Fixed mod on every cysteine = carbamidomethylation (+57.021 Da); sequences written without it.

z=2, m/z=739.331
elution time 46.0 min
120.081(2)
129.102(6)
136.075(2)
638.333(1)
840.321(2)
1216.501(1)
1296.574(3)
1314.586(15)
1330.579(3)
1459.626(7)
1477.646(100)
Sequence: FPYMEGDRGSRY (confidence 0.90)
Modified residues: none
Formula: C65H92N18O20S
Calculated mass: 1476.6456 Da
Bonds covered: 3 of 11
Residues whose order the peaks leave open: P2-D7, R8-R11
Ions assigned: immonium F = 120.08, immonium Y = 136.08, y(5) = 638.33, b(7) = 840.32, y(10)-NH3 = 1216.50, b(11) = 1296.57, y(11) = 1330.58, precursor = 1477.65

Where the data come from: The sample: organism: Homo sapiens infected with Mycobacterium bovis BCG; strain: THP-1; material: macrophage-like cells (PMA-differentiated); treatment: infection with BCG-GFP; extract: HLA class I-bound peptides (W6/32 immunoprecipitation); fraction: pooled even HPLC fractions. The spectra come from peptides that were not subjected to protease digestion. MS used: Orbitrap Fusion Lumos.